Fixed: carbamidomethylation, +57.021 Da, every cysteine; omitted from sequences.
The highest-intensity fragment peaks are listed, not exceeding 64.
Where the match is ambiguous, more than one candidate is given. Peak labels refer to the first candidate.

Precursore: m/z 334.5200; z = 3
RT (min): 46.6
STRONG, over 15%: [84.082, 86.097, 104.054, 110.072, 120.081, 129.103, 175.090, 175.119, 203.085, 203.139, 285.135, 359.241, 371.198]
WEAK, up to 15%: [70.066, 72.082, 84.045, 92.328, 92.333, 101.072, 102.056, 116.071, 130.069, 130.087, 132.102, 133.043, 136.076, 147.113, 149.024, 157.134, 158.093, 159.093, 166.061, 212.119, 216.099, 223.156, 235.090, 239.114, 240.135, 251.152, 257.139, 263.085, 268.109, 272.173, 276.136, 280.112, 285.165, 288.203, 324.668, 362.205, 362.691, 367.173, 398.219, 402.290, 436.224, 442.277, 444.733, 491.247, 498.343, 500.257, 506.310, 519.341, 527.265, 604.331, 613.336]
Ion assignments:
ion	m/z
y1	147.113
y3	362.205
y4	491.247
y5	604.331
y6²⁺	371.198
y7²⁺	444.733
b3	398.219
y1-H2O	129.103
y1-NH3	130.087
y7-NH3²⁺	436.224
int. FHLE	527.265
imm. E-H2O	84.045
imm. K-NH3	84.082
imm. L/I	86.097
imm. Q	101.072
imm. E	102.056
imm. H	110.072
imm. F	120.081
Sequences that fit:
1. LFHLESQK	99%
Molecular formula: C46H72N12O13 | Calculated monoisotopic mass: 1000.5342 Da | Intensity explained: 47% | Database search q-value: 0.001 | From protein: Lymphocyte antigen 75 (Ly75, Q60767) | Taxon: Mus musculus

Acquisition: Taxonomy: Mus musculus. Sample conditions: strain: F9; tumor type: teratocarcinoma; extract: membrane-enriched fraction. enzyme=trypsin. The instrument in this experiment was Q Exactive; ions were fragmented by HCD.